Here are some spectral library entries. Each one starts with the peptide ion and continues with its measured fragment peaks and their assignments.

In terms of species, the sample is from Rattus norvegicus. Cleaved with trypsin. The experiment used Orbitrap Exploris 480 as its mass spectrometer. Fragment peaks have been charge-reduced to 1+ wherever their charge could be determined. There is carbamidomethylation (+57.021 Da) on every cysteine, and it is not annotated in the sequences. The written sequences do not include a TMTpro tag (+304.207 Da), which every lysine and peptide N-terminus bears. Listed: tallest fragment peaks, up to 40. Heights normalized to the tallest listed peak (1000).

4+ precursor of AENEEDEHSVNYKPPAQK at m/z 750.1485
(2979.559, 52)
(2842.444, 103)
(2154.055, 86) b13
(1740.024, 67) y10
(1721.758, 59) b12
(1652.996, 56) y9
(1553.927, 150) y8
(1345.582, 160) b9
(1327.573, 142) b9-H2O
(1317.587, 61) a9
(1299.576, 52)
(1276.819, 53) y6
(1258.549, 114) b8
(1121.490, 282) b7
(992.448, 215) b6
(942.809, 39)
(896.517, 39)
(877.420, 47) b5
(844.520, 1000) y5
(805.437, 46)
(780.348, 55)
(748.378, 31) b4
(747.466, 172) y4
(714.326, 60)
(710.415, 41) int. NYK
(690.400, 49)
(689.398, 44)
(688.396, 43)
(665.347, 48)
(649.345, 48)
(579.377, 56) y2
(451.320, 77) y1
(388.287, 149)
(376.251, 51) b1
(374.236, 36) y4++
(305.214, 139) cleaved tag
(267.109, 33) int. EH
(230.171, 124)
(227.078, 211)
(110.071, 321) immonium H
Match confidence: 99%